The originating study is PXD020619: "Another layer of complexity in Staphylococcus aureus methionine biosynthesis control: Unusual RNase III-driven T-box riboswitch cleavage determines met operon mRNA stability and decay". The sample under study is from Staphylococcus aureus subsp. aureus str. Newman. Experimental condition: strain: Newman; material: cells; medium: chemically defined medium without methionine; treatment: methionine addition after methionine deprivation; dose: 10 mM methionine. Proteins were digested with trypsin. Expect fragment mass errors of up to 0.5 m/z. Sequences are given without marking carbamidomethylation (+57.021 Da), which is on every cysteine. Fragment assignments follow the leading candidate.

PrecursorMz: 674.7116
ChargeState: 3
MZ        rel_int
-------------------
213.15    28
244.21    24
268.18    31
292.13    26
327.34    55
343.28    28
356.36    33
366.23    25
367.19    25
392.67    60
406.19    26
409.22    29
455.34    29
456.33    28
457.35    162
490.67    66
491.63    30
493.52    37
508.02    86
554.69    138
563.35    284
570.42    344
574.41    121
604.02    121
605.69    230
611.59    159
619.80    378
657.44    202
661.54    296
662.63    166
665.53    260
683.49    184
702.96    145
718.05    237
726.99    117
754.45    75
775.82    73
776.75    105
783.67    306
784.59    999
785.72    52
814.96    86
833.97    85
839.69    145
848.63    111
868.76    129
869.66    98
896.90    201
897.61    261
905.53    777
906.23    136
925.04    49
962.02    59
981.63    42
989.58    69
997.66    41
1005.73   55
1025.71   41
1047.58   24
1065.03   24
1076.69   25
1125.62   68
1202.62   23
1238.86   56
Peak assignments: [(356.36, "y3"), (457.35, "y4"), (570.42, "y5"), (683.49, "y6"), (784.59, "y7"), (897.61, "y8"), (1025.71, "y9"), (702.96, "y12^2"), (848.63, "y14^2"), (905.53, "y15^2"), (962.02, "y16^2"), (213.15, "b2"), (327.34, "b3"), (455.34, "b4"), (754.45, "b6"), (997.66, "b8"), (1125.62, "b9"), (563.35, "b9^2"), (1238.86, "b10"), (619.80, "b10^2"), (726.99, "b12^2"), (783.67, "b13^2"), (833.97, "b14^2"), (665.53, "y6-18"), (839.69, "y14-18^2"), (661.54, "b11-18^2"), (718.05, "b12-18^2"), (785.72, "y7 13C")]
Top hit: VLNQYK[Label:13C(6)15N(2)]DQQITILTNSK[Label:13C(6)15N(2)]
Probability correct: 99%
Chemical formula: C76[13C]12H148N20[15N]4O29
Monoisotopic mass: 2021.1128 Da
Mass error: +0.1 ppm
Source protein: Staphopain A (sspP, P65825)
Protein positions: 139-155
Protein's organism: Staphylococcus aureus
Neutral mass: 2021.113 Da
Residues whose order the peaks leave open: D7-Q8, N15-K17